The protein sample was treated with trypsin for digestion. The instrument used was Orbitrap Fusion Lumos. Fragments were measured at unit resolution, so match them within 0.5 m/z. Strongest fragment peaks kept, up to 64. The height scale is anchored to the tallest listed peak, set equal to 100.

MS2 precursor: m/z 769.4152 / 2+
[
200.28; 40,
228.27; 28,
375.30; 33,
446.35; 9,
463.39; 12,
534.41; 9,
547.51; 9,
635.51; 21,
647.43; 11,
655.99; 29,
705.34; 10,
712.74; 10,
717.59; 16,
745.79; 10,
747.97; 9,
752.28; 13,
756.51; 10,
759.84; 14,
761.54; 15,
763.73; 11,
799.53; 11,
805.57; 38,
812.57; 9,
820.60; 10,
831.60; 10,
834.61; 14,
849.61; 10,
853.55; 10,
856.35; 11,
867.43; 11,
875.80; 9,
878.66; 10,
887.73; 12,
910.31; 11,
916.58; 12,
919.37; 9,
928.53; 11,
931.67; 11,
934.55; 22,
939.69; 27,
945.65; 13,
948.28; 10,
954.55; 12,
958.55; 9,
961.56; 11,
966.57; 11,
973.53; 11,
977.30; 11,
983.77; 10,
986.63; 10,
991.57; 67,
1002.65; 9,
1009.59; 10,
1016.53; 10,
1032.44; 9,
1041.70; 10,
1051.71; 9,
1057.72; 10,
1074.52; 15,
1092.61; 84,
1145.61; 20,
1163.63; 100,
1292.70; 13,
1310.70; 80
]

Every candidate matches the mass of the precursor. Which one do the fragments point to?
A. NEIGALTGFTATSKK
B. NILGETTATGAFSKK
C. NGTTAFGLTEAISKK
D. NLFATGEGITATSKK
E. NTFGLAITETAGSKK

Pick D, NLFATGEGITATSKK. Matched b and y ions: 6 for A, 6 for B, 2 for C, 16 for D and 3 for E.

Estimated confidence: high, 99%
Fragment ions:
- 200.28: a2
- 228.27: b2
- 375.30: b3
- 446.35: b4 or y4-NH3
- 463.39: y4
- 534.41: y5
- 635.51: y6
- 655.99: y13^2+
- 712.74: y14^2+
- 805.57: y8
- 916.58: y9-H2O
- 934.55: y9
- 986.63: b10-H2O
- 991.57: y10
- 1092.61: y11
- 1163.63: y12
- 1292.70: y13-H2O
- 1310.70: y13